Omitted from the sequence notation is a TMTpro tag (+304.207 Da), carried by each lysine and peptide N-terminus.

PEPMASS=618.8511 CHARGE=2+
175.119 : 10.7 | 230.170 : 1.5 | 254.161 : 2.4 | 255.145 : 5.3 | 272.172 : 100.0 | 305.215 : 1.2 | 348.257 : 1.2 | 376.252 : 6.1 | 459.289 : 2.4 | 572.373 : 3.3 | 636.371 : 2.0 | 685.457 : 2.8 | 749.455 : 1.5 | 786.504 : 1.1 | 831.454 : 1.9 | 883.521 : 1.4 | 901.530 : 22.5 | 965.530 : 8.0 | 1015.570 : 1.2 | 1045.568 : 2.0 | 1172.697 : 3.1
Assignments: 175.119 y1; 254.161 y2-H2O; 255.145 y2-NH3; 272.172 y2; 305.215 cleaved tag; 348.257 a1; 376.252 b1; 459.289 b2-CH4SO; 572.373 b3-CH4SO; 636.371 b3; 685.457 b4-CH4SO; 749.455 b4; 786.504 b5-CH4SO; 901.530 b6-CH4SO; 965.530 b6
Shortlist:
* AM(+15.99)LLTDPR - firm, 99%
Modified residues: oxidation on M2
Mass error: +0.6 ppm
Explained intensity: 94%
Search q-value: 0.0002
From protein: Flavin-containing monooxygenase 1 (Fmo1, P50285)
Taxon: Mus musculus
Neutral mass: 1235.688 Da
Order not fixed by the main ion series: M2-L3, T5-D6

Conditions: Sample origin: Mus musculus. The sample: strain: C57BL/6J; genotype: wild type; mixed in run: ages 6, 15, 24 and 30 months. Protease used: trypsin. The peptides were measured on Orbitrap Fusion Lumos.